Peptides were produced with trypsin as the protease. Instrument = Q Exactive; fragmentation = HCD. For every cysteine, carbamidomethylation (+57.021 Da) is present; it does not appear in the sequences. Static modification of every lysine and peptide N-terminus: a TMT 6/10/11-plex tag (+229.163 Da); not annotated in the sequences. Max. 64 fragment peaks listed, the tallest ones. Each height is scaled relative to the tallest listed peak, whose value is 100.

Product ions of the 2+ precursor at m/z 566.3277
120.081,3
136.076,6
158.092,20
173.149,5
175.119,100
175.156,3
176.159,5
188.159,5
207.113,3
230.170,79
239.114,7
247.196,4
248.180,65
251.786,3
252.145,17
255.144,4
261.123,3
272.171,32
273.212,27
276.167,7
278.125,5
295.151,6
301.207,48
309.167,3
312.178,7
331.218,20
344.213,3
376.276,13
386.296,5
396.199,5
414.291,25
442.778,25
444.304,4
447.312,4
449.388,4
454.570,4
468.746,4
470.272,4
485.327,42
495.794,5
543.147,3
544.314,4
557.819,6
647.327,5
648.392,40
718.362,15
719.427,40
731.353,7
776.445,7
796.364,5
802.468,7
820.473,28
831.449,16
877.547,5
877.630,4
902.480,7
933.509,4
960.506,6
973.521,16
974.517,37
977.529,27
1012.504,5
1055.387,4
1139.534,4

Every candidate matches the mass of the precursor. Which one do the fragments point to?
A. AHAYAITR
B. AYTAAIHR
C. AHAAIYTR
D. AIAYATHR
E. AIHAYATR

D, peptide AIAYATHR.

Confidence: 99%
Annotated peaks:
  175.119 y1
  230.170 cleaved tag
  301.207 b1
  485.327 b3
  648.392 b4
  719.427 b5
  820.473 b6
  273.212 a1
  414.291 b2
  158.092 y1-NH3
  831.449 y7
  718.362 y6
  802.468 b6-H2O
  312.178 y2
  239.114 internal TH
  557.819 precursor-NH3^2
  136.076 imm. Y
  295.151 y2-NH3
  386.296 a2
  396.199 y3-NH3
  647.327 y5